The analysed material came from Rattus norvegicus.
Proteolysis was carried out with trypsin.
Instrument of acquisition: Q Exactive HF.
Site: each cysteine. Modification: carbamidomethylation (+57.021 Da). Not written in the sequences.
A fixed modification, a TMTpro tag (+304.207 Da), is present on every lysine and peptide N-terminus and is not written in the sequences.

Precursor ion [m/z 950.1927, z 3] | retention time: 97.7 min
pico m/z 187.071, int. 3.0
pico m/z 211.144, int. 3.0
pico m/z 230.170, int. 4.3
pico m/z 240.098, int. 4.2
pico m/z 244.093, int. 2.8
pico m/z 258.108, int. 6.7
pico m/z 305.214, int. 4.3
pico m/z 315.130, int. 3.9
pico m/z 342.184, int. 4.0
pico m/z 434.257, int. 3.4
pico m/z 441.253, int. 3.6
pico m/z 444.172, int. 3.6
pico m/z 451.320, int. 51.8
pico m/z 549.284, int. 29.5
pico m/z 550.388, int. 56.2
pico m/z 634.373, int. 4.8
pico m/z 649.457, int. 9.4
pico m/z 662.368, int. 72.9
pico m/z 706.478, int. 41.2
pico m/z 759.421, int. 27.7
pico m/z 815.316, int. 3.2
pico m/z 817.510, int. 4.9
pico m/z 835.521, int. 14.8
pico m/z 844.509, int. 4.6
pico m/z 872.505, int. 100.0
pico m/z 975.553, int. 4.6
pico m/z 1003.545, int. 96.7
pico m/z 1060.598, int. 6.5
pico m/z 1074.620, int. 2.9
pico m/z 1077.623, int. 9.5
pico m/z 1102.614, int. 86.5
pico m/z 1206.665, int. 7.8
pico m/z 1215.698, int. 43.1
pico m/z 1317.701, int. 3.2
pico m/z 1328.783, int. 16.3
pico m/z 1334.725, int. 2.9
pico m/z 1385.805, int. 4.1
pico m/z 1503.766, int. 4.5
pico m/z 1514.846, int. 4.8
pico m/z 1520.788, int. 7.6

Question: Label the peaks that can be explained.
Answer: 187.07: GE internal, 211.14: IP internal, 240.10: EQ-18 internal, 244.09: NE internal, 258.11: EQ internal, 305.21: intact tag, 315.13: GEQ internal, 342.18: PLM internal, 434.26: b(1), 441.25: PLMV internal, 444.17: GEQE internal, 451.32: y(1), 549.28: b(2), 550.39: y(2), 634.37: a(3), 649.46: y(3), 662.37: b(3), 706.48: y(4), 759.42: b(4), 817.51: y(5)-18, 835.52: y(5), 844.51: a(5), 872.51: b(5), 975.55: a(6), 1003.55: b(6), 1060.60: y(7)-17, 1074.62: a(7), 1077.62: y(7), 1102.61: b(7), 1206.67: y(8), 1215.70: b(8), 1317.70: y(9)-17, 1328.78: b(9), 1334.73: y(9), 1385.81: b(10), 1503.77: y(11)-17, 1514.85: b(11), 1520.79: y(11)

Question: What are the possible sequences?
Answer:
  EDIPLMVIIGEQEQNEGVVK (almost certain, 99%)

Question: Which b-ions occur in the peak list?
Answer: b1, b2, b3, b4, b5, b6, b7, b8, b9, b10 and b11.